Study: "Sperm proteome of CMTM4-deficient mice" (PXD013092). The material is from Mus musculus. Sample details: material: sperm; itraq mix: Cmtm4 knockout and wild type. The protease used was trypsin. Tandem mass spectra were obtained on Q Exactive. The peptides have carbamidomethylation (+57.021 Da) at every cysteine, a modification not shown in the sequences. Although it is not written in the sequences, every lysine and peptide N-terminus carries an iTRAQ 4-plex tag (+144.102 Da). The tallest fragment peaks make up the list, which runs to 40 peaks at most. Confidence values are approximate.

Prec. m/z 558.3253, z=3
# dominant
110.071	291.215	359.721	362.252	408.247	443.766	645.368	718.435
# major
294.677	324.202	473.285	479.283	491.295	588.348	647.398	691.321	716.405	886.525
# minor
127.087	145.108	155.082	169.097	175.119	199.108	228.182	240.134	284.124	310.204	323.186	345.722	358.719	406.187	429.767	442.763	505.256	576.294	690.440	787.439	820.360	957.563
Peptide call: KTEAPAAAGPEAK
Match confidence: 99%
Elemental formula: C65[13C]9H125N18[15N]3O22 | Error: +1.2 ppm | Intensity explained: 81% | Bonds covered: 10 of 12 | Species: Mus musculus | Observed mass: 1671.954 Da | Stretches of unproven order: K1-E3
Peak assignments: 291.215: y1, 362.252: y2, 491.295: y3, 588.348: y4, 294.677: y4^2, 645.368: y5, 323.186: y5^2, 716.405: y6, 787.439: y7, 647.398: b3, 324.202: b3^2, 718.435: b4, 359.721: b4^2, 408.247: b5^2, 886.525: b6, 443.766: b6^2, 957.563: b7, 479.283: b7^2, 473.285: y3-H2O, 690.440: a4, 127.087: int(GP-CO), 155.082: int(GP), 169.097: int(AP), 240.134: int(APA), 284.124: int(GPE), 145.108: cleaved tag